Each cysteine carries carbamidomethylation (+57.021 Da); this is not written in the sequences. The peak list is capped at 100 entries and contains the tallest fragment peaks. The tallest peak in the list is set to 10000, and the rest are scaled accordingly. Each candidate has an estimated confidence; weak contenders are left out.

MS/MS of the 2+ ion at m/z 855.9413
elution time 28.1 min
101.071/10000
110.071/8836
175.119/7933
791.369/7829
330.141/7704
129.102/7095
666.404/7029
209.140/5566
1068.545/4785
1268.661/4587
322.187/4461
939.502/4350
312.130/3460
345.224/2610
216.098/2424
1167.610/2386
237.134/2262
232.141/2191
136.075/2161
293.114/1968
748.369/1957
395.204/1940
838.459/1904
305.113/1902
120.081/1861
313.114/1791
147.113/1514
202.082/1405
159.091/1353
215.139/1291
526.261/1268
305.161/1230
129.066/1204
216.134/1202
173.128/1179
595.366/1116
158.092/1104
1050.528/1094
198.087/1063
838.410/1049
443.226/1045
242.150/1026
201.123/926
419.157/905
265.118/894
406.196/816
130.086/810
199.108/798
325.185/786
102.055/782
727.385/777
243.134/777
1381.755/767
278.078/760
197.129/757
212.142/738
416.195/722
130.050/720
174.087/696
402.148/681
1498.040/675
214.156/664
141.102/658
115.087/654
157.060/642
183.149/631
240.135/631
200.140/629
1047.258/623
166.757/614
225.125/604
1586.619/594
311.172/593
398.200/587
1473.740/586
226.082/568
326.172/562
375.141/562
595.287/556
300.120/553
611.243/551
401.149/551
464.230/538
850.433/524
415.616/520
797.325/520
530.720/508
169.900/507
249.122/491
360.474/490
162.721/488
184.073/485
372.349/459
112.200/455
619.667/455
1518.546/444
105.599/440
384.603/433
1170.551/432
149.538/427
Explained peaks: 101.071 (imm. Q) | 102.055 (imm. E) | 110.071 (imm. H) | 158.092 (y1-NH3) | 173.128 (internal-TV-CO) | 174.087 (a2) | 175.119 (y1) | 184.073 (b2-H2O) | 197.129 (internal-LT-H2O) | 198.087 (internal-SQ-H2O) | 201.123 (internal-TV) | 202.082 (b2) | 214.156 (internal-QL-CO) | 215.139 (internal-LT) | 216.098 (internal-SQ) | 232.141 (y2) | 242.150 (internal-QL) | 312.130 (b3-H2O) | 313.114 (b3-NH3) | 322.187 (internal-AHI) | 330.141 (b3) | 345.224 (y3) | 443.226 (b4) | 526.261 (b5-H2O) | 595.366 (y5) | 666.404 (y6) | 838.459 (y8) | 939.502 (y9) | 1050.528 (y10-H2O) | 1068.545 (y10) | 1167.610 (y11) | 1268.661 (y12) | 1381.755 (y13)
Interpretation: NSQLTVETGDAHIIGR (confident, 99%)
PTMs: none | Molecular formula: C71H119N23O26 | Theoretical neutral mass: 1709.8697 Da | Precursor error: -0.9 ppm | Taxon: Homo sapiens | Measured neutral mass: 1709.868 Da

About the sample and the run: Sample species: Homo sapiens. Recorded for this sample: clinical group: histologically normal; time: adult; material: B cells; extract: basic reversed-phase peptide fractionation; method: basic reversed-phase fractionation, LTQ Orbitrap Velos; fraction: 32. The experiment used HCD for fragmentation.